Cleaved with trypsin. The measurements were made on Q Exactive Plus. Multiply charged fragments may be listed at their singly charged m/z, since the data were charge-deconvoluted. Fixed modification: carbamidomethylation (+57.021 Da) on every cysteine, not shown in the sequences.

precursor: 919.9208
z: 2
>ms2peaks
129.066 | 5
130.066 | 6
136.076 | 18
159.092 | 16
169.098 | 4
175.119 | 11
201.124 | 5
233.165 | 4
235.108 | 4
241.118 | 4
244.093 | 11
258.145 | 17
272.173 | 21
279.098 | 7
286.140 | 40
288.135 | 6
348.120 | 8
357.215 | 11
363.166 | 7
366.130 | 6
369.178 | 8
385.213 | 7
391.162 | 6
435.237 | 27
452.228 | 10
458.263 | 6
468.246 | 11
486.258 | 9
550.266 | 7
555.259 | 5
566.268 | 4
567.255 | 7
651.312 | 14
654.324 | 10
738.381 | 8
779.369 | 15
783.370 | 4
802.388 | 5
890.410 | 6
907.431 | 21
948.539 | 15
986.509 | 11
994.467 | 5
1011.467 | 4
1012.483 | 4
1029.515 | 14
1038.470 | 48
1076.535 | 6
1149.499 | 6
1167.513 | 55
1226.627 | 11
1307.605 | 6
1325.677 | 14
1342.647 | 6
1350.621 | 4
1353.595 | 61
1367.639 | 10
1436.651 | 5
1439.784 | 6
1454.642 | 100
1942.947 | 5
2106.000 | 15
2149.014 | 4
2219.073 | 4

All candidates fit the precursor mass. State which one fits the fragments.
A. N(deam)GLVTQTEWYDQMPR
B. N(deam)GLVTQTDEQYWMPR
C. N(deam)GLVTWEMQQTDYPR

Candidate C, N(deam)GLVTWEMQQTDYPR. Matches among the b and y ions: 8 for A, 8 for B and 14 for C.

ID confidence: 0.98
Explained peaks: 136.076 -> imm. Y | 159.092 -> imm. W | 175.119 -> y1 | 201.124 -> VT internal | 258.145 -> a3 | 272.173 -> y2 | 279.098 -> DY internal | 286.140 -> b3 | 288.135 -> TW internal | 357.215 -> a4 | 385.213 -> b4 | 435.237 -> y3 | 458.263 -> a5 | 468.246 -> b5-H2O | 486.258 -> b5 | 550.266 -> y4 | 651.312 -> y5 | 654.324 -> b6-H2O | 779.369 -> y6 | 783.370 -> b7-H2O | 890.410 -> y7-NH3 | 907.431 -> y7 | 1038.470 -> y8 | 1149.499 -> y9-H2O | 1167.513 -> y9 | 1353.595 -> y10 | 1454.642 -> y11